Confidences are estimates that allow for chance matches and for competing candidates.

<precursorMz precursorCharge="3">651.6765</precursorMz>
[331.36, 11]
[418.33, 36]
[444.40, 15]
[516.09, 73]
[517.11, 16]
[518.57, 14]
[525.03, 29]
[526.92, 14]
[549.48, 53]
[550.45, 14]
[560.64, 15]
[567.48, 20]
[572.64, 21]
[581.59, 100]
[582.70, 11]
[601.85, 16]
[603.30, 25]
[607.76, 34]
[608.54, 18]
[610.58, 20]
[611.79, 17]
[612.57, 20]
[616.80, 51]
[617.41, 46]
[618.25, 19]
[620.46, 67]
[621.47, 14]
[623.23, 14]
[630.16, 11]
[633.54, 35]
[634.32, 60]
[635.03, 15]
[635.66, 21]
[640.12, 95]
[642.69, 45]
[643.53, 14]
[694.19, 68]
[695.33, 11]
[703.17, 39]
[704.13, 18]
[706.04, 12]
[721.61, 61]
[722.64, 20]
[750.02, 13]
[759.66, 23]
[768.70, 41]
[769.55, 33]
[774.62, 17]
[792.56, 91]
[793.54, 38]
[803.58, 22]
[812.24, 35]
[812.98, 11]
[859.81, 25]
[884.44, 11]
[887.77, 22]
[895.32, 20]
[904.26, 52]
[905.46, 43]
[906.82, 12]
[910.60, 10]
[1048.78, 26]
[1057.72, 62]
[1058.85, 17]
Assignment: YHTDVLATFIATAMSIAK
Confidence: 0.99
Molecular formula: C89H141N21O26S
Theoretical neutral mass: 1952.0077 Da
Cleavages seen: 9 of 17
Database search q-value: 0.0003
From protein: Uncharacterized protein (SELMODRAFT_428388, D8T2M9)
Measured neutral mass: 1952.008 Da
Interpreted peaks: y3 = 331.36, y4 = 418.33, b9 2+ = 525.03, y10 2+ = 526.92, y5 = 549.48, y5 13C = 550.45, b10-H2O 2+ = 572.64, b10 2+ = 581.59, b11 2+ = 616.80, y6 = 620.46, y6 13C = 621.47, b13 2+ = 703.17, y7 = 721.61, y7 13C = 722.64, b14-H2O 2+ = 759.66, b14 2+ = 768.70, y8-H2O = 774.62, y8 = 792.56, y8 13C = 793.54, b15 2+ = 812.24, b17 2+ = 904.26, b9 = 1048.78

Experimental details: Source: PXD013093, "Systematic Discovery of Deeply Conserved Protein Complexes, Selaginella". Sample: Selaginella moellendorffii. The sample: run type: fraction series; material: green tissue; extract: native protein extract, size exclusion chromatography; fraction: SEC fraction 30. Proteins were cut into peptides with trypsin. Instrument: Orbitrap Fusion Lumos. Fragment masses are of low resolution, good to about 0.5 m/z.